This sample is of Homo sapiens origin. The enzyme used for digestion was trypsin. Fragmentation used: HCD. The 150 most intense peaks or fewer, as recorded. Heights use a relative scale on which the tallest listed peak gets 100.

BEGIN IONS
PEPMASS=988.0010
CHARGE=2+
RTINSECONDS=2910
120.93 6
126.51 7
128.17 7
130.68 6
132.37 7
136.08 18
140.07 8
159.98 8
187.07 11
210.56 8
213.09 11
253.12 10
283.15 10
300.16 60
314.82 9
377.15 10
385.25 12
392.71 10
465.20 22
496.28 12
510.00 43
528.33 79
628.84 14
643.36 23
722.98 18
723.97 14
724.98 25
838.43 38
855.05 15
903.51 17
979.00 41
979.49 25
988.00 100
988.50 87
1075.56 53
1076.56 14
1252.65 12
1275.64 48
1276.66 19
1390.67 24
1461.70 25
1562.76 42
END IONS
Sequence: EGLITADAEGDFIDARPGK
Estimated confidence: firm
Modified residues: none
Monoisotopic mass: 1973.9694 Da
Mass error: +9.1 ppm
Matched intensity: 69%
Bonds covered: 10 of 18
Residues the ladder does not order: E1-G2, A8-E9, G10-D11, F12-I13, A15-K19
Identified fragments:
988.00 → p++
988.50 → p++ M+1
528.33 → y5
300.16 → b3
1075.56 → y10
1275.64 → y12
1562.76 → y15
979.00 → p-H2O++
838.43 → y16++
979.49 → p-H2O++ M+1
1461.70 → y14
1390.67 → y13
643.36 → y6
903.51 → y8
1076.56 → y10 M+1
385.25 → int. GLIT
496.28 → b5-H2O
187.07 → b2